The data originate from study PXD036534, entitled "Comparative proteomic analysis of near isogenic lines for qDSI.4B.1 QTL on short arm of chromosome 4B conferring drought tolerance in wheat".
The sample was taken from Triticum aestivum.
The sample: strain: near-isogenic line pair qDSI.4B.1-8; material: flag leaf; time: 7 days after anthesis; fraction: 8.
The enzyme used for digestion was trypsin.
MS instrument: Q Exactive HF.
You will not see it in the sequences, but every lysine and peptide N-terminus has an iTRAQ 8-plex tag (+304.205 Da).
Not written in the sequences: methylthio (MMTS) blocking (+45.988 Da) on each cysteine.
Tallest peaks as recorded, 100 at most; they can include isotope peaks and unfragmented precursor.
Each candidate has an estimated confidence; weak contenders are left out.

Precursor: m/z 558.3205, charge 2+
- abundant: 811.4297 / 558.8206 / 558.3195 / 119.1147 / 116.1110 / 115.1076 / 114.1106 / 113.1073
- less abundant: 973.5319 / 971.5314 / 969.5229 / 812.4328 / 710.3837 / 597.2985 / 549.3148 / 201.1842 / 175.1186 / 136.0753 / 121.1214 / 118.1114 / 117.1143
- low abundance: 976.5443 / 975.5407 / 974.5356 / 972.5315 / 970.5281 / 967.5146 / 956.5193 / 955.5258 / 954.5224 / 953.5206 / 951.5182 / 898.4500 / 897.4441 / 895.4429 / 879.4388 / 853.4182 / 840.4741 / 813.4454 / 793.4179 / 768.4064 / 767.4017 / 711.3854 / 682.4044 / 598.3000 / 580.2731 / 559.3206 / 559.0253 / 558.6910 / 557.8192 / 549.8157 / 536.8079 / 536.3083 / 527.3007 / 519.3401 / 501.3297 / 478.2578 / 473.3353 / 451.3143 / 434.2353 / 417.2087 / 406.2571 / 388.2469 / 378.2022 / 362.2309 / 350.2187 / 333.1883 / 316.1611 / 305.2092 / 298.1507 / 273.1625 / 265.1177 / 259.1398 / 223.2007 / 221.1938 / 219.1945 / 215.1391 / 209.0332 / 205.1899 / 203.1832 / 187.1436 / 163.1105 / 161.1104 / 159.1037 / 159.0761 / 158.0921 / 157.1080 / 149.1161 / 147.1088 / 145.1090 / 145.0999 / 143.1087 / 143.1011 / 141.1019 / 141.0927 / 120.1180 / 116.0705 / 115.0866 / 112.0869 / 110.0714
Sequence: TIYTGTR
Match confidence: 99%
Modified residues: only the fixed ones; Theoretical neutral mass: 1114.6289 Da; Precursor error: -2.2 ppm; Cleavages seen: 6 of 6; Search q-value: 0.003; Peptide ends: one end was not made by the enzyme; Stretches of unproven order: none
Fragment annotation:
175.1186 → y1
333.1883 → y3
434.2353 → y4
597.2985 → y5
710.3837 → y6
406.2571 → b1
519.3401 → b2
682.4044 → b3
840.4741 → b5
157.1080 → y1-H2O
158.0921 → y1-NH3
259.1398 → y2-NH3
316.1611 → y3-NH3
417.2087 → y4-NH3
580.2731 → y5-NH3
501.3297 → b2-H2O
549.3148 → parent-H2O²⁺
558.3195 → parent²⁺
378.2022 → IYT internal
112.0869 → R-NH3 immonium
136.0753 → Y immonium
113.1073 → reporter
114.1106 → reporter
115.1076 → reporter
116.1110 → reporter
117.1143 → reporter
118.1114 → reporter
119.1147 → reporter
120.1180 → reporter
121.1214 → reporter
549.8157 → parent-H2O²⁺ isotope
558.8206 → parent²⁺ isotope
559.3206 → parent²⁺ 2nd isotope
598.3000 → y5 isotope
711.3854 → y6 isotope